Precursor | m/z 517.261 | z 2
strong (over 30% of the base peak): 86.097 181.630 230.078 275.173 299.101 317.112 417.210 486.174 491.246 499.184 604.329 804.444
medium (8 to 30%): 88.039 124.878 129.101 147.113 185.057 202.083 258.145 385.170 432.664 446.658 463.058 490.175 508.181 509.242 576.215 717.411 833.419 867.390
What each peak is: 86.097 L/I immonium | 88.039 a1 | 129.101 y1-H2O | 147.113 y1 | 202.083 a2 | 230.078 b2 | 258.145 y2-NH3 | 275.173 y2 | 299.101 b3-H2O | 317.112 b3 | 491.246 y4 | 604.329 y5 | 717.411 y6 | 804.444 y7
Proposed sequence: DNSLISEQK [very strong, 99%]
Modifications: none
Order not fixed by the main ion series: D1-N2, S6-E7

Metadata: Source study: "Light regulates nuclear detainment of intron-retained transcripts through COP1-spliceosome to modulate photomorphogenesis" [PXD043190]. organism=Arabidopsis thaliana. Sample details: genotype: DCS3 overexpression (HA tag); treatment: immunoprecipitation bait DCS3 (HA tag). Proteins were digested with trypsin. Acquisition details: instrument Orbitrap Fusion, fragmentation HCD.